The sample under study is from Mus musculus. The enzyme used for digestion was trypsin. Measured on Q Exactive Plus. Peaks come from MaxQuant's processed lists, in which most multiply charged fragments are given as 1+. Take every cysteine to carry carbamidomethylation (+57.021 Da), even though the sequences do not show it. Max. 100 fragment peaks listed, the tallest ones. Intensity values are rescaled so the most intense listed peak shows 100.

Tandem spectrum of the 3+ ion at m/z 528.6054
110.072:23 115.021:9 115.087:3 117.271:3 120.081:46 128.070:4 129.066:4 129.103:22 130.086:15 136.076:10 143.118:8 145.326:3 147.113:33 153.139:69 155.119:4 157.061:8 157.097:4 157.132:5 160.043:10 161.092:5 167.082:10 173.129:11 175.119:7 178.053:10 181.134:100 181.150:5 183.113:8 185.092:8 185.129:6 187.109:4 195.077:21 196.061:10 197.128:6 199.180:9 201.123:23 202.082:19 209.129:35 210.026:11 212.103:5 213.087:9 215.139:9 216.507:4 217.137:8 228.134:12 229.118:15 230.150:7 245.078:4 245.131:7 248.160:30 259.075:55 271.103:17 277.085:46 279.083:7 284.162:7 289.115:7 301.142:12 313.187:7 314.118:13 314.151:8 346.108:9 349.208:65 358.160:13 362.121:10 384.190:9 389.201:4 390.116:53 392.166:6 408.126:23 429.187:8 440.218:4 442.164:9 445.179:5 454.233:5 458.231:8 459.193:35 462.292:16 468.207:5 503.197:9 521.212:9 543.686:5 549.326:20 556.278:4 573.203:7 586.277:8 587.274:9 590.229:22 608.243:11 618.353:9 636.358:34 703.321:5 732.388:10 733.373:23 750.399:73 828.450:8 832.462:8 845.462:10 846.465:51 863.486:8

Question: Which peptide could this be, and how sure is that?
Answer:
* EM[Oxidation]MLSIINSSITTK [very high, 99%]

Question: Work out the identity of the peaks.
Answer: 750.399 (y7), 349.208 (y3), 259.075 (b2-H2O), 390.116 (b3-H2O), 846.465 (y8-NH3), 277.085 (b2), 636.358 (y6), 147.113 (y1), 248.160 (y2), 733.373 (y7-NH3), 408.126 (b3), 201.123 (LS internal), 590.229 (b5-H2O), 129.103 (y1-H2O), 549.326 (y5), 202.082 (NS internal), 271.103 (NSS-H2O internal), 462.292 (y4), 130.086 (y1-NH3), 228.134 (IN internal), 608.243 (b5), 173.129 (LS-CO internal), 732.388 (y7-H2O), 521.212 (b4), 213.087 (b2-CH4SO), 215.139 (IT internal), 503.197 (b4-H2O), 183.113 (LS-H2O internal), 217.137 (ML-CO internal), 863.486 (y8), 279.083 (M[Oxidation]M internal), 245.131 (ML internal), 230.150 (y2-H2O), 289.115 (NSS internal), 392.166 (M[Oxidation]ML internal), 197.128 (IT-H2O internal), 703.321 (b6-H2O), 389.201 (SSIT internal)